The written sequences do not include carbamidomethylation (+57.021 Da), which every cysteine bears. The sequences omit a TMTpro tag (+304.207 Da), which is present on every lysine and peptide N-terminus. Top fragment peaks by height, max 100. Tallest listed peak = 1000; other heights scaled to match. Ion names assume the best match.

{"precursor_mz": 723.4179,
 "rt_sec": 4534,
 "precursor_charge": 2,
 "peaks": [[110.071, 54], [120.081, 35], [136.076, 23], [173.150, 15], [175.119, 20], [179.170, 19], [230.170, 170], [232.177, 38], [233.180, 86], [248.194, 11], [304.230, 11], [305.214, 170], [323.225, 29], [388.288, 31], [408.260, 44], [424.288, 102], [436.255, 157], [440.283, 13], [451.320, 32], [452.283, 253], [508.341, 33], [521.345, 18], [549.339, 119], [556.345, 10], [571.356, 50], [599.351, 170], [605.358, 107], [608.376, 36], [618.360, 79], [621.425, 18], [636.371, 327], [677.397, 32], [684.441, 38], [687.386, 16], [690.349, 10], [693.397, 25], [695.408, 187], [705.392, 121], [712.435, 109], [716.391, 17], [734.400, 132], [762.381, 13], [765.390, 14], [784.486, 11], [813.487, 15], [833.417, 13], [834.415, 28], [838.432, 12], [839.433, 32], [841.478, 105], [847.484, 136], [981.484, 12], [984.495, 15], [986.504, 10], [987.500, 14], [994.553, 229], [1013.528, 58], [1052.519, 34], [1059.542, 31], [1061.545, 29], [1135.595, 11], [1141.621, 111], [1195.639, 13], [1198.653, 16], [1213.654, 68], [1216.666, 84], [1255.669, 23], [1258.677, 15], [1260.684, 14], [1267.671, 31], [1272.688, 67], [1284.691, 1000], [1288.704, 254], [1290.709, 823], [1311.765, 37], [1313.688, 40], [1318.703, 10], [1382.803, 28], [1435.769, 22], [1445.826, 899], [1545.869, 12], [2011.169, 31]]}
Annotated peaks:
451.320,y1
508.341,y2
605.358,y3
734.400,y4
847.484,y5
994.553,y6
452.283,b1
599.351,b2
712.435,b3
841.478,b4
716.391,y4-H2O
424.288,a1
571.356,a2
684.441,a3
813.487,a4
1445.826,precursor
120.081,immonium F
305.214,intact tag
Proposed peptide: FFLEN[Ammonia-loss]GK
ID confidence: 0.90
Modifications: ammonia loss on N5 | Chemical formula: C57[13C]14H106N10[15N]4O17 | Calculated mass: 1444.8211 Da | Precursor mass error: +0.1 ppm | Intensity explained: 36% | Backbone bonds with an ion: 6 of 6 | Residues whose order the peaks leave open: none

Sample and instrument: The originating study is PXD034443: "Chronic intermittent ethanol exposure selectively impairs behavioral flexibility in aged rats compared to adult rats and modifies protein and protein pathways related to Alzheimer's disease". Source organism: Rattus norvegicus. Young adult (8 weeks) and aged (70 weeks) rats received ethanol or water by gavage every other day ten times, then were tested for spatial memory and behavioral flexibility. Hippocampal proteomes and phosphoproteomes were compared between ethanol- and water-treated rats within each age group using TMTpro multiplexing, with one plex per age group fractionated into many runs. The digestion used trypsin. MS instrument: Q Exactive HF.